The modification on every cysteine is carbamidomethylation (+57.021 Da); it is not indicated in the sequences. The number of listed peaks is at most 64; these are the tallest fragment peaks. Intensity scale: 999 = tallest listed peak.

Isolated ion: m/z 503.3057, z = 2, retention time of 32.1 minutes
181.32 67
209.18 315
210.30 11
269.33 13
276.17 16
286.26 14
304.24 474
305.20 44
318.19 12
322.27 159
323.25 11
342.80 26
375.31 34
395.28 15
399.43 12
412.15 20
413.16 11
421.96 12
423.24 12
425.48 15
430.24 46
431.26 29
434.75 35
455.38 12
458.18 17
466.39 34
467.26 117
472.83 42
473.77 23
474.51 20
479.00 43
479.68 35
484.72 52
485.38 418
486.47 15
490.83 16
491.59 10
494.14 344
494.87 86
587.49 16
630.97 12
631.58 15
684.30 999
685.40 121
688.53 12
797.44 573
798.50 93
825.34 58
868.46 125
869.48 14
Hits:
1. HALPLVGHR(+6.02) [99%]
Modified residues: a heavy SILAC label on R9; Elemental formula: C39[13C]6H74N16O10; Precursor error: -0.7 ppm; Share of listed intensity explained: 71%; Bond coverage: 5 of 8; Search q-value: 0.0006; Organism: Mus musculus; Residues whose order the peaks leave open: P4-V6, G7-H8
Peaks accounted for: 209.18 b2, 304.24 b3-H2O, 322.27 b3, 342.80 y6^2, 375.31 y3, 434.75 y8^2, 494.14 prec-H2O^2, 684.30 y6, 685.40 y6 13C, 797.44 y7, 798.50 y7 13C, 825.34 b8, 868.46 y8, 869.48 y8 13C

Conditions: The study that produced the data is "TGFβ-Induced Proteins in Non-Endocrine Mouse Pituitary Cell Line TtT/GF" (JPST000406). organism=Mus musculus. The sample: strain: TtT/GF; material: cultured cells; silac mix: vehicle (light) and TGFβ (heavy); fraction: fraction 20. The digest was prepared with trypsin. Mass spectrometer used: LTQ Orbitrap. Low-resolution MS/MS; allow 0.5 m/z on fragment masses.